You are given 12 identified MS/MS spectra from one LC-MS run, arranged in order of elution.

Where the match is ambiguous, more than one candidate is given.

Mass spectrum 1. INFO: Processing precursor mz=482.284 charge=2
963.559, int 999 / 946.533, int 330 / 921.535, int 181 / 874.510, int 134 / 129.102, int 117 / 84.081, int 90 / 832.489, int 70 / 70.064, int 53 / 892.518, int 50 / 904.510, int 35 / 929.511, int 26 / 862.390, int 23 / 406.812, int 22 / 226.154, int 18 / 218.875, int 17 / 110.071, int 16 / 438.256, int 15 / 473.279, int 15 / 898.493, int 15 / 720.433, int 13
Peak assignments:
mz,ion
720.433,b6
874.510,b8 +GP
473.279,precursor-18^2
963.559,precursor
70.064,immonium P
ID: RPRRPGGPA (prob. 0.85)
Modified residues: none
Elemental formula: C40H70N18O10
Calculated mass: 962.5522 Da
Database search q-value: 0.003

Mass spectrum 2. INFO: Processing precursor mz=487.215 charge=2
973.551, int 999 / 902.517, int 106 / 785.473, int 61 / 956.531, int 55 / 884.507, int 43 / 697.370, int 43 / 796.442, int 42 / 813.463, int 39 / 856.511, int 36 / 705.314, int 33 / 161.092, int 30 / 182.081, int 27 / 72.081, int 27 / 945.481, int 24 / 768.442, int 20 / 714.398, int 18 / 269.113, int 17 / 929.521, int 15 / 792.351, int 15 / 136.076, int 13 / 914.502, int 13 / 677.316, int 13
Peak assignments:
mz,ion
182.081,y1 +Y
269.113,y2 +S
705.314,b7
792.351,b8 +S
677.316,a7
136.076,immonium Y
ID: RSSGSTESY (prob. 0.90)
Modified residues: none
Elemental formula: C38H60N12O18
Calculated mass: 972.4149 Da
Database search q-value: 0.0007

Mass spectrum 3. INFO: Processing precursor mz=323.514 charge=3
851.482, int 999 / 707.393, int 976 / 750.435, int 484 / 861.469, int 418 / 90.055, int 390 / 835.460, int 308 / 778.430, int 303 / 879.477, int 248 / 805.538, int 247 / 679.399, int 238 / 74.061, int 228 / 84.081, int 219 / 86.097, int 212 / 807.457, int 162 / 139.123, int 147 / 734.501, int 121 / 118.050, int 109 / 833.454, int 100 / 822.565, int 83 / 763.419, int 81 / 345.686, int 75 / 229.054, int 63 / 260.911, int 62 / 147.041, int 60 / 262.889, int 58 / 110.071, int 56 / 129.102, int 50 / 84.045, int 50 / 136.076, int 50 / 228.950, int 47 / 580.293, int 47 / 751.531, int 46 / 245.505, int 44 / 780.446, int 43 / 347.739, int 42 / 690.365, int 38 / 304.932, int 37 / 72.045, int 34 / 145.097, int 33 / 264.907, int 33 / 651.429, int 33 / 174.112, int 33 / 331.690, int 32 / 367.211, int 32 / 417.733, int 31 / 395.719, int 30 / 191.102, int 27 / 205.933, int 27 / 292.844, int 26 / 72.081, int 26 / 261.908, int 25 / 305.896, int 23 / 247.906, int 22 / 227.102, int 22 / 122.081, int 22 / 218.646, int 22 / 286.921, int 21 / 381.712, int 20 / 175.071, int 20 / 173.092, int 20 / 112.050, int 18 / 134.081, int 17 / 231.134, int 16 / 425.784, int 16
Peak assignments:
mz,ion
90.055,y1 +A
191.102,y2 +T
707.393,b6
778.430,b7 +A
879.477,b8 +T
72.045,y1-18
173.092,y2-18
690.365,b6-17
345.686,b6-17^2
861.469,b8-18
679.399,a6
750.435,a7
851.482,a8
74.061,immonium T
84.045,immonium E-18
ID: APRRPEATA (prob. 0.85)
Modified residues: none
Elemental formula: C40H69N15O13
Calculated mass: 967.5199 Da
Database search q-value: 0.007

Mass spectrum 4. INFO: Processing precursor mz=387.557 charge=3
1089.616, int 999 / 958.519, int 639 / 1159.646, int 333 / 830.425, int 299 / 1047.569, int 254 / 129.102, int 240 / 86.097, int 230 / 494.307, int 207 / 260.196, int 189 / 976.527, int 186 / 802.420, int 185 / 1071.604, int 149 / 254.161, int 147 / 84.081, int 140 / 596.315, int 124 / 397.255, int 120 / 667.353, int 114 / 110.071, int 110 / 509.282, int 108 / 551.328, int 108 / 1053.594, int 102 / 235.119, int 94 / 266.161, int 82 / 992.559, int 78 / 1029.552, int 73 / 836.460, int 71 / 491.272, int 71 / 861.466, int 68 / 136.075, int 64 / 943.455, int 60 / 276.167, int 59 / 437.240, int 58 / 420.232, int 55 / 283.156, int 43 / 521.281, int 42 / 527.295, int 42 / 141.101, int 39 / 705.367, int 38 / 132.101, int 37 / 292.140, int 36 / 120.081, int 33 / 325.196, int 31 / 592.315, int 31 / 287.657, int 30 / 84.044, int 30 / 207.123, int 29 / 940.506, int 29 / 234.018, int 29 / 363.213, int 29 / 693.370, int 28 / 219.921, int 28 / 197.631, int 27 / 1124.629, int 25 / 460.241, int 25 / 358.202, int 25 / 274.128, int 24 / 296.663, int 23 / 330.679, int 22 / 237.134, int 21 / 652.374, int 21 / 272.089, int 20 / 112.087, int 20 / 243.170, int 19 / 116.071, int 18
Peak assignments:
mz,ion
132.101,y1 +L
260.196,y2 +K
397.255,y3 +H
494.307,y4 +P
551.328,y5 +G
276.167,y5^2
652.374,y6 +T
836.460,y8 +PS
992.559,y9 +R
1089.616,y10 +P
325.196,b3 +APR
509.282,b5 +PS
667.353,b7 +TG
1029.552,b10 +PHK
243.170,y2-17
1071.604,y10-18
491.272,b5-18
592.315,b6-18
296.663,b6-18^2
141.101,a2
207.123,internal-PH-28
235.119,internal-PH
254.161,internal-PR
266.161,internal-HK
292.140,internal-GPH
363.213,internal-PHK
420.232,internal-GPHK
596.315,internal-PRPSTG
84.081,immonium K-17
86.097,immonium L/I
110.071,immonium H
112.087,immonium R-17
ID: APRPSTGPHKL (prob. 0.99)
Modified residues: none
Elemental formula: C51H85N17O14
Calculated mass: 1159.6462 Da
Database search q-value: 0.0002

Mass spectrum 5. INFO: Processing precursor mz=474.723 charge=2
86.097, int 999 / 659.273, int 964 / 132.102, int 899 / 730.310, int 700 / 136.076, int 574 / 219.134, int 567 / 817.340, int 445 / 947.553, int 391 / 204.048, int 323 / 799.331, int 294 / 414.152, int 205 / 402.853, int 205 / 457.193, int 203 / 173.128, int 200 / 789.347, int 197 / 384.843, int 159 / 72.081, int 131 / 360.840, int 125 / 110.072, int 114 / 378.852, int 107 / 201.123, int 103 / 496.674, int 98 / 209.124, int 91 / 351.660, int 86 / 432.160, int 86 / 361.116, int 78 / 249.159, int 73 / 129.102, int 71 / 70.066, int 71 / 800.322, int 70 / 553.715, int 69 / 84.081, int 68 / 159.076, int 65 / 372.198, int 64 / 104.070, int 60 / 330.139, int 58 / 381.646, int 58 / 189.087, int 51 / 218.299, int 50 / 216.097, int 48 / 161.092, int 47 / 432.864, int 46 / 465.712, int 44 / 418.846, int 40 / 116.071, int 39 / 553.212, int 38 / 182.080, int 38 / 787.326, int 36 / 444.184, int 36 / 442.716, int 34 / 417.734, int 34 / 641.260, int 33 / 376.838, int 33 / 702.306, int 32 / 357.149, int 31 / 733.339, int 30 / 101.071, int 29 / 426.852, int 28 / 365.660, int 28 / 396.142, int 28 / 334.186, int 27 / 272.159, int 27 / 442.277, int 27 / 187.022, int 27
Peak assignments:
mz,ion
132.102,y1 +L
219.134,y2 +S
733.339,y7
216.097,b2 +SQ
372.198,b3 +R
659.273,b6 +DGD
330.139,b6^2
730.310,b7 +A
365.660,b7^2
817.340,b8 +S
201.123,y2-18
272.159,y3-18
641.260,b6-18
357.149,b7-17^2
799.331,b8-18
800.322,b8-17
789.347,a8
465.712,precursor-18^2
159.076,internal-AS
444.184,internal-RDGD
86.097,immonium L/I
101.071,immonium Q
ID: SQRDGDASL (prob. 0.99)
Modified residues: none
Elemental formula: C36H61N13O17
Calculated mass: 947.4308 Da
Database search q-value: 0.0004

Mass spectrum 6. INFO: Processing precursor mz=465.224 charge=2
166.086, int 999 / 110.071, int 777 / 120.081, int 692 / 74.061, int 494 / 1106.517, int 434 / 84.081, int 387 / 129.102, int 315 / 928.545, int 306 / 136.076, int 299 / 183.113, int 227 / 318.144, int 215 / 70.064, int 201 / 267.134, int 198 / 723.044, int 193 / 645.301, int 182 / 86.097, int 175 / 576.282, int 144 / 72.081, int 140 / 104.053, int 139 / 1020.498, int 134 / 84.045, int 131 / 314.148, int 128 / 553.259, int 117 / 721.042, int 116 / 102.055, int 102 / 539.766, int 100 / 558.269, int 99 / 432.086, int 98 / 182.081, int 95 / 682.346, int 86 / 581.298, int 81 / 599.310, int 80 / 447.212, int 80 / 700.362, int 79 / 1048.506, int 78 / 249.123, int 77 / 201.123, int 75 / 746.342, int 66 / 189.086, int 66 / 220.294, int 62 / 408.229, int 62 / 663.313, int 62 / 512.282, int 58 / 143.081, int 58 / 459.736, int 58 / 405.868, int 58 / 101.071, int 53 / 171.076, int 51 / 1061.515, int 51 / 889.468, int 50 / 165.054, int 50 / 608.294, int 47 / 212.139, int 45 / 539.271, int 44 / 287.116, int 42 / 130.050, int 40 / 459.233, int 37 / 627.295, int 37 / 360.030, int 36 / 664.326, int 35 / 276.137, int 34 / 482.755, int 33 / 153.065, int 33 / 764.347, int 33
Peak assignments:
mz,ion
166.086,y1 +F
267.134,y2 +T
276.137,b2 +KM[Oxidation]
576.282,b6
663.313,b7 +S
249.123,y2-18
212.139,b2-64
512.282,b6-64
558.269,b6-18
599.310,b7-64
645.301,b7-18
700.362,b8-64
746.342,b8-18
74.061,immonium T
84.081,immonium K-17
104.053,immonium M
120.081,immonium F
ID: KM[Oxidation]AAGTSTF (prob. 0.99)
Modified residues: oxidation on M2
Elemental formula: C39H64N10O14S
Calculated mass: 928.4324 Da
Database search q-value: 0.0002

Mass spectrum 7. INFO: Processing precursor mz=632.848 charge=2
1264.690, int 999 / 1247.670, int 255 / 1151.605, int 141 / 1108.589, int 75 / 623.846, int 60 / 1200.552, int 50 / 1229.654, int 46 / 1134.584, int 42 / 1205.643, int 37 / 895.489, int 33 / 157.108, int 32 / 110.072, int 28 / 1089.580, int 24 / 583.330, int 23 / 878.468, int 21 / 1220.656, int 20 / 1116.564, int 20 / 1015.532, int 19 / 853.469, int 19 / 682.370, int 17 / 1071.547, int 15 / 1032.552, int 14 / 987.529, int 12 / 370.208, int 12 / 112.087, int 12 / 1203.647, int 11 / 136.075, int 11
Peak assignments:
mz,ion
370.208,y3 +HTL
583.330,y5 +GR
1108.589,y9
682.370,b5
895.489,b7 +GR
1032.552,b8 +H
878.468,b7-17
1116.564,b9-17
623.846,precursor-18^2
1264.690,precursor
110.072,immonium H
112.087,immonium R-17
ID: RPWLEGRHTL (prob. 0.90)
Modified residues: none
Elemental formula: C57H89N19O14
Calculated mass: 1263.6836 Da
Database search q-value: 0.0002

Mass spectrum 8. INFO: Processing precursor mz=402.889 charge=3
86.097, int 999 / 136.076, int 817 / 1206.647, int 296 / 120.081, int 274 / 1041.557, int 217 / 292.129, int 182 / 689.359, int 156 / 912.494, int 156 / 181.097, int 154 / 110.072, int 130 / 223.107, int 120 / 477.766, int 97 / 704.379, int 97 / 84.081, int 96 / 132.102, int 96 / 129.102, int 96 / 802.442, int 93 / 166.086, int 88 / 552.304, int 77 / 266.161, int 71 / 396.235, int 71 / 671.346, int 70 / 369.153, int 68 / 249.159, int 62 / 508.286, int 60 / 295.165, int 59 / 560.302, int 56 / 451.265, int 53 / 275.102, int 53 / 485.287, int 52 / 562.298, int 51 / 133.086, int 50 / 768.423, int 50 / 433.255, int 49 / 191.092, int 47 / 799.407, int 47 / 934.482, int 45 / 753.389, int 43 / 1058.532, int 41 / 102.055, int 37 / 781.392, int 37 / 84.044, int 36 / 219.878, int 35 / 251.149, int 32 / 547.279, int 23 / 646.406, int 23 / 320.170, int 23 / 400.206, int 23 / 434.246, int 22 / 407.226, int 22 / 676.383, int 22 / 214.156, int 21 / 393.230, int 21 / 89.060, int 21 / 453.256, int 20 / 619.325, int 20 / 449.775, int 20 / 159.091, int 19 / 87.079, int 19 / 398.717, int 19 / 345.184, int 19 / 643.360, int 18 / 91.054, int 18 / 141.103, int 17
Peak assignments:
mz,ion
132.102,y1 +L
295.165,y2 +Y
552.304,y4 +KE
689.359,y5 +H
345.184,y5^2
802.442,y6 +I
912.494,b7
671.346,y5-18
1058.532,b8-17
249.159,a2
1206.647,precursor
251.149,internal-IH
266.161,internal-HK
292.129,internal-YQ
508.286,internal-IHKE
84.044,immonium E-18
84.081,immonium K-17
86.097,immonium L/I
102.055,immonium E
110.072,immonium H
136.076,immonium Y
ID: IYQIHKEYL (prob. 0.99)
Modified residues: none
Elemental formula: C58H87N13O15
Calculated mass: 1205.6445 Da
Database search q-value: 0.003

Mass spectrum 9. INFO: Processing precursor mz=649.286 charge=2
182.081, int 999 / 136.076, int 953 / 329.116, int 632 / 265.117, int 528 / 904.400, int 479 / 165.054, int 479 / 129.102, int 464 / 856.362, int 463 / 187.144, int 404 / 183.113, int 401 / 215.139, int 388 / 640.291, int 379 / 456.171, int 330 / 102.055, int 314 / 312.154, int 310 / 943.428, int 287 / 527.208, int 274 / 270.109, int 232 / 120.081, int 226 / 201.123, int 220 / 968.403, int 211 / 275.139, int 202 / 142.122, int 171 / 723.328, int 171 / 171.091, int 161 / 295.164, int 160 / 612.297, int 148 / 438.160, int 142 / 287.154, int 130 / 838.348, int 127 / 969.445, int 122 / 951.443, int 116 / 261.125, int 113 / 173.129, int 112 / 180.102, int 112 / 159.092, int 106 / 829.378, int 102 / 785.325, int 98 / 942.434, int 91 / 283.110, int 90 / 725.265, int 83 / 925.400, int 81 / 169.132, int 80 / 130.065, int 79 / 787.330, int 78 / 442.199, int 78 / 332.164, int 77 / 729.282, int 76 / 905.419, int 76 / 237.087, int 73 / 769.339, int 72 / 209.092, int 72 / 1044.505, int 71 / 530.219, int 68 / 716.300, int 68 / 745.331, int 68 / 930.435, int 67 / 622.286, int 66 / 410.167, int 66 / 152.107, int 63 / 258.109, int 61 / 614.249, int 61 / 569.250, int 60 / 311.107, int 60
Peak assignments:
mz,ion
182.081,y1 +Y
329.116,y2 +M[Oxidation]
442.199,y3 +L
968.403,y9
201.123,b2 +LS
785.325,b8
856.362,b9 +A
969.445,b10 +L
265.117,y2-64
311.107,y2-18
904.400,y9-64
183.113,b2-18
312.154,b3-18
838.348,b9-18
951.443,b10-18
173.129,a2
258.109,internal-GEA
270.109,internal-PGD
332.164,internal-ALM[Oxidation]
456.171,internal-PGDGE
527.208,internal-PGDGEA
102.055,immonium E
136.076,immonium Y
ID: LSEPGDGEALM[Oxidation]Y (prob. 0.99)
Modified residues: oxidation on M11
Elemental formula: C55H84N12O22S
Calculated mass: 1296.5544 Da
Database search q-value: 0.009

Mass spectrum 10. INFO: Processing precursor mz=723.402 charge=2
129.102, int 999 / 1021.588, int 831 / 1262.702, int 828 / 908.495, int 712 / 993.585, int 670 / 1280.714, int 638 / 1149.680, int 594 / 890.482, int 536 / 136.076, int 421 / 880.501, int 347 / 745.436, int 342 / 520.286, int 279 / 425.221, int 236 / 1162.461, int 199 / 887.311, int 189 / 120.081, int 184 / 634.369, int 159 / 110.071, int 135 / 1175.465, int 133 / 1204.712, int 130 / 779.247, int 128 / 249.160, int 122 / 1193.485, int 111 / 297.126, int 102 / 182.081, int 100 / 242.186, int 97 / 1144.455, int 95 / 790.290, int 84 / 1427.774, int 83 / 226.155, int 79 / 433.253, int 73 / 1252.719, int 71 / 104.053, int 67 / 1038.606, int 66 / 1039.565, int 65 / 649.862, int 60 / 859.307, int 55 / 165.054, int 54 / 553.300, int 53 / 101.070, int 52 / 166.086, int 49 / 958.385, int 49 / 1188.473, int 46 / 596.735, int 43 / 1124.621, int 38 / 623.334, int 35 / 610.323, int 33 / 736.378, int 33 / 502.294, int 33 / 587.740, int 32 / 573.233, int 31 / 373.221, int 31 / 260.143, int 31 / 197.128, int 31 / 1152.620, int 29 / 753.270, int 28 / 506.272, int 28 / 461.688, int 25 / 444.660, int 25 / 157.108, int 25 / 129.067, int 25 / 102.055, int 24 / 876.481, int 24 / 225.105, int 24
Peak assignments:
mz,ion
166.086,y1 +F
297.126,y2 +M
425.221,y3 +K
433.253,b3 +RYL
520.286,b4 +S
745.436,b6 +PK
373.221,b6^2
908.495,b7 +Y
1021.588,b8 +I
1149.680,b9 +K
1280.714,b10 +M
890.482,b7-18
502.294,b8-18^2
1262.702,b10-18
880.501,a7
993.585,a8
1252.719,a10
226.155,internal-PK
242.186,internal-IK
260.143,internal-KM
104.053,immonium M
120.081,immonium F
136.076,immonium Y
ID: RYLSPKYIKMF (prob. 0.99)
Modified residues: none
Elemental formula: C70H108N16O15S
Calculated mass: 1444.7901 Da
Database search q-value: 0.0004

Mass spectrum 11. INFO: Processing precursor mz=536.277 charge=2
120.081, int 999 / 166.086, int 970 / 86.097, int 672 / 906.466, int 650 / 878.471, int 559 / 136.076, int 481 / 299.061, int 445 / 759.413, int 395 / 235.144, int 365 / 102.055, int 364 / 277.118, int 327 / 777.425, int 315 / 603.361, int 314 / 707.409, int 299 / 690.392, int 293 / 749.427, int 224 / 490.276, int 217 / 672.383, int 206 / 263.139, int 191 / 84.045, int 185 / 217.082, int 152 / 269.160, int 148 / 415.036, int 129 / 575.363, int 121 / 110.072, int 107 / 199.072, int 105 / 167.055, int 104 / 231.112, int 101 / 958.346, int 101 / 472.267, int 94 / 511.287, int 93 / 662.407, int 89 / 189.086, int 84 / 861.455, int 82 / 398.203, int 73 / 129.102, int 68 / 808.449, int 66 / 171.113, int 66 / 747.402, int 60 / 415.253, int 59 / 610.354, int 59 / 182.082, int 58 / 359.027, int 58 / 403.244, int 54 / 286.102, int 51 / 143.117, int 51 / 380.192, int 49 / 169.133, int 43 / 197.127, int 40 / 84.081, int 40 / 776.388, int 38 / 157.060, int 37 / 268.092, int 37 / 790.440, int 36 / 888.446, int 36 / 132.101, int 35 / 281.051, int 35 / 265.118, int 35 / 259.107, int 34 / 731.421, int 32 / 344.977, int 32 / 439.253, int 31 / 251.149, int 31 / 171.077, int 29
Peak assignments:
mz,ion
166.086,y1 +F
403.244,b3 +RVF
490.276,b4 +S
603.361,b5 +L
690.392,b6 +S
777.425,b7 +S
906.466,b8 +E
277.118,y2-18
472.267,b4-18
672.383,b6-18
759.413,b7-18
575.363,a5
749.427,a7
878.471,a8
189.086,internal-SE-28
199.072,internal-SE-18
217.082,internal-SE
84.045,immonium E-18
86.097,immonium L/I
102.055,immonium E
120.081,immonium F
ID: RVFSLSSEF (prob. 0.99)
Modified residues: none
Elemental formula: C49H74N12O15
Calculated mass: 1070.5397 Da
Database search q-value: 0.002
Apparently also in the isolation window: VYTPVLEHL/2 at m/z 535.80, with y1 132.101, b2 263.139, y2 269.160, y3 398.203, y4 511.287, y5 610.354, y6 707.409, y7 808.449

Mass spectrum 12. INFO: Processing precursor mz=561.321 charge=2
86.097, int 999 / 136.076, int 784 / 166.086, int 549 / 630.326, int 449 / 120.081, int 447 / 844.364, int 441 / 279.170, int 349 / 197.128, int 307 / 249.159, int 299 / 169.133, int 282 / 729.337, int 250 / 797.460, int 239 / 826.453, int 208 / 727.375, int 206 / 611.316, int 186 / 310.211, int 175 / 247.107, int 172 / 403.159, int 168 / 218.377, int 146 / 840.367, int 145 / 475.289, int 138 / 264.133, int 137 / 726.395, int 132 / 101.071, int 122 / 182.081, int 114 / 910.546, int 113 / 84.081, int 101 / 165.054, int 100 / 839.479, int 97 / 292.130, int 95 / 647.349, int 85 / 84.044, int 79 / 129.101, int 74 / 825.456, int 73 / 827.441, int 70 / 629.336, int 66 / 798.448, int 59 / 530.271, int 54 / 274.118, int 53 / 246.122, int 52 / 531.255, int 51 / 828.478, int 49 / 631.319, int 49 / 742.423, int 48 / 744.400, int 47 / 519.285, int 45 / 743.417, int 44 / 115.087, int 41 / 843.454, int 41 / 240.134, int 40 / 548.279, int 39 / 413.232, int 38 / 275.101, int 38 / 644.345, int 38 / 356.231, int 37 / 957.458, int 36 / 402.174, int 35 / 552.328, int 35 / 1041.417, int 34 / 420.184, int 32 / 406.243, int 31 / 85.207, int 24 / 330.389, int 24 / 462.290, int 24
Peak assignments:
mz,ion
166.086,y1 +F
279.170,y2 +L
475.289,y4 +PV
292.130,b2 +QY
420.184,b3 +Q
548.279,b4 +K
647.349,b5 +V
744.400,b6 +P
274.118,b2-18
275.101,b2-17
402.174,b3-18
403.159,b3-17
530.271,b4-18
531.255,b4-17
629.336,b5-18
630.326,b5-17
726.395,b6-18
727.375,b6-17
825.456,b7-18
826.453,b7-17
413.232,b7-18^2
101.071,a1
264.133,a2
169.133,internal-VP-28
197.128,internal-VP
310.211,internal-PVL
84.044,immonium Q-17
84.081,immonium K-17
86.097,immonium L/I
120.081,immonium F
136.076,immonium Y
ID: QYQKVPVLF (prob. 0.99)
Modified residues: none
Elemental formula: C55H84N12O13
Calculated mass: 1120.6281 Da
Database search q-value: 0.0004

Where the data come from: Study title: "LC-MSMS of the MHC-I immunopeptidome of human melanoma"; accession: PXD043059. Biological source: Homo sapiens. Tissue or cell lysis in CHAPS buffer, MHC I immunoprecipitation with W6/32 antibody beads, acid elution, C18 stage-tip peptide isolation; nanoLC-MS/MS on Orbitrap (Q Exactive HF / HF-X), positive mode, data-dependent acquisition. The sample: extract: MHC class I immunoprecipitated peptides. No protease step here; the peptides were measured undigested.